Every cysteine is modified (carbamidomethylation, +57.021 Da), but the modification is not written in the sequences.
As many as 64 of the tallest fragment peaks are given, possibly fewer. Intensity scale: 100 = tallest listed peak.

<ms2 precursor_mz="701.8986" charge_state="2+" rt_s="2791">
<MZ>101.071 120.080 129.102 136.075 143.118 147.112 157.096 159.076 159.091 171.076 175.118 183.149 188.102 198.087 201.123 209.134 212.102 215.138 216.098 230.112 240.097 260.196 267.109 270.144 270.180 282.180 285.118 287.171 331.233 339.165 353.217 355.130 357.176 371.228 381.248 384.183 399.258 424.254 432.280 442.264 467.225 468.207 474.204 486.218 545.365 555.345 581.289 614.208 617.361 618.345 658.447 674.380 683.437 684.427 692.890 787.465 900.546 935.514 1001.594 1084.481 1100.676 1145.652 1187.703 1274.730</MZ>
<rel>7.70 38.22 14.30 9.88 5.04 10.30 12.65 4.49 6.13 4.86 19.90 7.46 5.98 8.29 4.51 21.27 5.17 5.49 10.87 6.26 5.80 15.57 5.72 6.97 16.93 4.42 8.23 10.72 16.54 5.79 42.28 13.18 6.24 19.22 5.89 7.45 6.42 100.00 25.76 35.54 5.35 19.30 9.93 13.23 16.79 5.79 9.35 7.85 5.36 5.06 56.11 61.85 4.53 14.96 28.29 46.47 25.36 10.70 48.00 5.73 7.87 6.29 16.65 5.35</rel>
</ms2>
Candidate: QSSVTLIGTLLDR (confident, 99%)
Chemical formula: C60H107N17O21
Calculated mass: 1401.7827 Da
Precursor error: -0.1 ppm
Share of listed intensity explained: 36%
Bonds covered: 9 of 12
Organism: Toxoplasma gondii
Fragment annotation: 101.071 a1 | 175.118 y1 | 188.102 a2 | 198.087 b2-H2O | 216.098 b2 | 285.118 b3-H2O | 384.183 b4-H2O | 442.264 y8-NH3++ | 486.218 b5-NH3 | 617.361 y5 | 674.380 y6 | 692.890 precursor-H2O++ | 787.465 y7 | 900.546 y8 | 1001.594 y9 | 1100.676 y10 | 1187.703 y11 | 1274.730 y12

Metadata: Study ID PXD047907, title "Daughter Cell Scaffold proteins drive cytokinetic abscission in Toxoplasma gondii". Taxonomy: Toxoplasma gondii GT1. The sample: material: tachyzoites. The peptides come from proteins digested with trypsin. Recorded on Q Exactive.